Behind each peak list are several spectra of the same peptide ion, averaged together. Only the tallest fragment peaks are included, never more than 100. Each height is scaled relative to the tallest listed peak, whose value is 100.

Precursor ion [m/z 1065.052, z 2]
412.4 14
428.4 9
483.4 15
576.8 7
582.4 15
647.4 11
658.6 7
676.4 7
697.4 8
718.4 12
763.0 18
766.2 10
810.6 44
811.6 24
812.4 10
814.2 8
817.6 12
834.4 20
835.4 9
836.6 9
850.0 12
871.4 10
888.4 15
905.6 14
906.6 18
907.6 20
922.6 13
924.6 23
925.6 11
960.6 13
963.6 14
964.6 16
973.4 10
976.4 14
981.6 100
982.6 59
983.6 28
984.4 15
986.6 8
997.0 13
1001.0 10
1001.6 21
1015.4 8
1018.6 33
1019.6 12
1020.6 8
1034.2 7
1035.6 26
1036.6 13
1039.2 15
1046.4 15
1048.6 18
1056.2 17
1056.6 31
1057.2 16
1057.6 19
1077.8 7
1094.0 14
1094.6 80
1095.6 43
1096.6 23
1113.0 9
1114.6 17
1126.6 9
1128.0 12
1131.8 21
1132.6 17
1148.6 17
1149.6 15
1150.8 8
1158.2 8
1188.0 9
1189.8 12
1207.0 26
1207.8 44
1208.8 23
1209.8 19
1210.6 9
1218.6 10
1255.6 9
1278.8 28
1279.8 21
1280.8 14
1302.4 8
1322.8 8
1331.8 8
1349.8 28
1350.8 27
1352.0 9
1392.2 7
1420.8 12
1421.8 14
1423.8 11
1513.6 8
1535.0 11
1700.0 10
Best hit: FGNLYNAAAILGNPMVAAHGK
Match probability: 99%
Other contenders: n/a
Modified residues: none
Monoisotopic mass: 2128.0888 Da
Bond coverage: 12 of 20
Residues the ladder does not order: F1-Y5, P14-M15, A18-K21
Fragment assignments: 412.4 y4, 483.4 y5, 582.4 y6, 810.6 y8, 811.6 y8 M+1, 834.4 b8-NH3, 835.4 b8-NH3 M+1, 905.6 b9-NH3, 906.6 y9-H2O, 922.6 b9, 924.6 y9, 925.6 y9 M+1, 964.6 y10-NH3, 981.6 y10, 982.6 y10 M+1, 1018.6 b10-NH3, 1019.6 b10-NH3 M+1, 1035.6 b10, 1036.6 b10 M+1, 1056.2 parent-H2O++, 1077.8 y11-NH3, 1094.6 y11, 1095.6 y11 M+1, 1207.8 y12, 1208.8 y12 M+1, 1278.8 y13, 1279.8 y13 M+1, 1349.8 y14, 1350.8 y14 M+1, 1420.8 y15, 1535.0 y16, 1700.0 b17-H2O

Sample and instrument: This sample is of Danio rerio origin. Fragmentation = CID. MS2 resolution: low (0.5 m/z tolerance).